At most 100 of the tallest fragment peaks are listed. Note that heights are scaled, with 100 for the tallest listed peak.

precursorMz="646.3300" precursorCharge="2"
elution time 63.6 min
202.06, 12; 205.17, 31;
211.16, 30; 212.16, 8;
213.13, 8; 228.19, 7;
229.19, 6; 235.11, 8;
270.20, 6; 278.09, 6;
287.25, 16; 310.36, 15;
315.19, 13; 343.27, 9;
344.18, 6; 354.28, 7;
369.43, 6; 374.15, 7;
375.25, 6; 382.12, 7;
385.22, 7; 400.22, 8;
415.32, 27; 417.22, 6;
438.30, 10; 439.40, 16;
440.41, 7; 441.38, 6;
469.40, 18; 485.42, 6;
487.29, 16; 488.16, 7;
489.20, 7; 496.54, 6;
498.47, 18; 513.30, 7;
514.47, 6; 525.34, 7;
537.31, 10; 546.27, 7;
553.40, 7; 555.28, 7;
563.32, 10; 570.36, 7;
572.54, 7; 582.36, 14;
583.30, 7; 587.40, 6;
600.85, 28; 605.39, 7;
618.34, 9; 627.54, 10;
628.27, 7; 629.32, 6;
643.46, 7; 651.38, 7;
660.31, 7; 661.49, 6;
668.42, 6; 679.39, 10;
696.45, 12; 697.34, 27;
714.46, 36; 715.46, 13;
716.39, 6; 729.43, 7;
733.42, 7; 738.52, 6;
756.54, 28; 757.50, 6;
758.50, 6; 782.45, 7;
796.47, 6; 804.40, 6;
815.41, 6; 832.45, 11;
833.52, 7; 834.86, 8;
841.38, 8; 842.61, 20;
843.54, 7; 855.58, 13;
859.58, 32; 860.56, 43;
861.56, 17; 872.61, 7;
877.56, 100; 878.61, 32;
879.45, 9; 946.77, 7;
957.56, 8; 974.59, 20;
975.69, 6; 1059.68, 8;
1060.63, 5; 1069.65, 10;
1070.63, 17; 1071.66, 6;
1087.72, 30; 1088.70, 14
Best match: SGGLGDLNYPLVS (confidence 0.99)
Mods: none | Precursor error: -0.1 ppm | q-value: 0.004 | Observed mass: 1290.645 Da | Cleavage: one end was not made by the enzyme | Order taken from the database: S1-G3, G5-D6, L7-N8, V12-S13
Interpreted peaks: y2 (205.17), y4 (415.32), b3 (202.06), b4 (315.19), b6 (487.29), b8 (714.46), b9 (877.56), b10 (974.59), b11 (1087.72), b5-H2O (354.28), b6-H2O (469.40), b7-H2O (582.36), b8-H2O (696.45), b8-NH3 (697.34), b9-H2O (859.58), b9-NH3 (860.56), b10-NH3 (957.56), b11-H2O (1069.65), b11-NH3 (1070.63), a4 (287.25), a11 (1059.68), b6 13C (488.16), b8 13C (715.46), b9-NH3 13C (861.56), b9 13C (878.61), b10 13C (975.69), b11-NH3 13C (1071.66), b11 13C (1088.70)

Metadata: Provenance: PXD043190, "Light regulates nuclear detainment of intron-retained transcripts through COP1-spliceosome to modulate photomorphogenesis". Species: Arabidopsis thaliana. The proteins were cleaved with trypsin. Instrument: Orbitrap Fusion (fragmentation by HCD). Fragment tolerance: 0.5 m/z.